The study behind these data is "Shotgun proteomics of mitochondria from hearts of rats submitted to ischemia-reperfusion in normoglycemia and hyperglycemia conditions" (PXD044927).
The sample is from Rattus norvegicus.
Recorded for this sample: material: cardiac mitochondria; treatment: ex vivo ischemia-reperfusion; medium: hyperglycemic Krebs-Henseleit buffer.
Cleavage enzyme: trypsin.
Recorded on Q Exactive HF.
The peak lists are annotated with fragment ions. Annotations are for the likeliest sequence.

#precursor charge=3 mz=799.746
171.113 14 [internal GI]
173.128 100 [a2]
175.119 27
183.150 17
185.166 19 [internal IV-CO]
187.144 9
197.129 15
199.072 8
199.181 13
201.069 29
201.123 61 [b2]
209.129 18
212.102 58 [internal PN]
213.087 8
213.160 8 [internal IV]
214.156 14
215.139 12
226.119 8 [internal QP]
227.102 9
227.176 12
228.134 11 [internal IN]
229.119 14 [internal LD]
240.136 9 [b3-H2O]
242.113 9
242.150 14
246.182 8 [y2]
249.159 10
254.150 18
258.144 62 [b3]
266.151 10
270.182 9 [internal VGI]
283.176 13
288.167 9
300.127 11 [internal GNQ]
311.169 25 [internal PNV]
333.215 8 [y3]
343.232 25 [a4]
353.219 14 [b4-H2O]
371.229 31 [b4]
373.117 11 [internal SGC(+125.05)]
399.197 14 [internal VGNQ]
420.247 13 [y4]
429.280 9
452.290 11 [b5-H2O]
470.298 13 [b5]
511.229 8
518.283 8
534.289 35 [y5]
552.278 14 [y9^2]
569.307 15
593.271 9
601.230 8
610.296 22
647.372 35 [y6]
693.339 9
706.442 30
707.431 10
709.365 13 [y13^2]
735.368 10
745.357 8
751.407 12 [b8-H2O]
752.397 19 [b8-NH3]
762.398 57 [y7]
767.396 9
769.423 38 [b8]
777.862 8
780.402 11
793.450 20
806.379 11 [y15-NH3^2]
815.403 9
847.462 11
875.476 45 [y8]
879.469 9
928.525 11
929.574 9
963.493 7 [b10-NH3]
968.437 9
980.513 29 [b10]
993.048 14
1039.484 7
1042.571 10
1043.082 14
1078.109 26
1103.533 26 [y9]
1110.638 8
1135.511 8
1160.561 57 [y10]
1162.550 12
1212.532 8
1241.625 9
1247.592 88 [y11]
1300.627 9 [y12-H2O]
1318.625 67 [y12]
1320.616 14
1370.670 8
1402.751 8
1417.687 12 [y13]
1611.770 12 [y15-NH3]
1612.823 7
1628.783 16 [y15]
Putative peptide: TVGIVGNQPNVASGC(+125.05)LDINSSVK
Assignment confidence: high
PTMs: N-ethylmaleimide on C15
Molecular formula: C101H169N29O36S
Intensity explained: 63%
Backbone bonds with an ion: 17 of 22
Observed mass: 2396.216 Da
Order not fixed by the main ion series: T1-V2, G6-Q8, P9-N10, V22-K23